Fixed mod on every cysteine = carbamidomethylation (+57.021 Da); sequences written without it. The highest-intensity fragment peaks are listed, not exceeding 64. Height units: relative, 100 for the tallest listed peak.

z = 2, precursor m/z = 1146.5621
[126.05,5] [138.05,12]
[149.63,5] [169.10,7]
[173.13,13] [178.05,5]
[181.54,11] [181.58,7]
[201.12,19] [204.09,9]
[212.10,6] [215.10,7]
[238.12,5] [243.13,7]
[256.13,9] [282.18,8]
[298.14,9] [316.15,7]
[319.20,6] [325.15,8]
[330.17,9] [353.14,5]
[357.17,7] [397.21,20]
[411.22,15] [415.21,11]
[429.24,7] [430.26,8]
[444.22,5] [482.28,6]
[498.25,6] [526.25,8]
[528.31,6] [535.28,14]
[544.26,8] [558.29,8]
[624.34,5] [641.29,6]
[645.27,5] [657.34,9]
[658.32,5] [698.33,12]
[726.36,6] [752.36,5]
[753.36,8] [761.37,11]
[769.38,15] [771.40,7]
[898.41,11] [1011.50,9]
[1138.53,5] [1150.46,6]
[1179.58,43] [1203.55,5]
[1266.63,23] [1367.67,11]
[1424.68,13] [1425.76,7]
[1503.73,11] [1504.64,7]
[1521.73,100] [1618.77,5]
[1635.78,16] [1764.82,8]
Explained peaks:
319.20,y3 +TAK
535.28,y5 +SE
698.33,y6 +Y
769.38,y7 +A
898.41,y8 +E
1011.50,y9 +L
1179.58,y11 +PA
1266.63,y12 +S
1367.67,y13 +T
1424.68,y14 +G
1521.73,y15 +P
761.37,y15^2
1635.78,y16 +N
1764.82,y17 +E
215.10,b2 +VD
415.21,b4 +IS
528.31,b5 +L
657.34,b6 +E
771.40,b7 +N
201.12,y2-NH3
1503.73,y15-H2O
752.36,y15-H2O^2
1618.77,y16-NH3
397.21,b4-H2O
169.10,internal PA
212.10,internal NP
238.12,internal PGT-H2O
243.13,internal LE
256.13,internal PGT
282.18,internal PAL
298.14,internal DIS-H2O
316.15,internal DIS
330.17,internal SLE
357.17,internal LEN
411.22,internal PALE
Putative peptide: VDISLENPGTSPALEAYSETAK, 0.99
PTMs: none; Formula: C99H158N24O38; Calculated monoisotopic mass: 2291.1169 Da; Error: -3.2 ppm; Explained intensity: 71%; Bonds covered: 15 of 21; Source protein: Integrin alpha-2 (ITGA2, P17301); Protein positions: 758-779; Taxon: Homo sapiens; Observed mass: 2291.110 Da; Order not shown by the fragments: V1-D2, I3-S4, P12-A13, S18-E19, T20-K22

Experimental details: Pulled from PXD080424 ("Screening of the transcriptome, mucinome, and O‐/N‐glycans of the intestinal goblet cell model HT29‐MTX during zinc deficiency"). Sample source (organism): Homo sapiens. Digest: trypsin. Setup: Orbitrap Eclipse, HCD.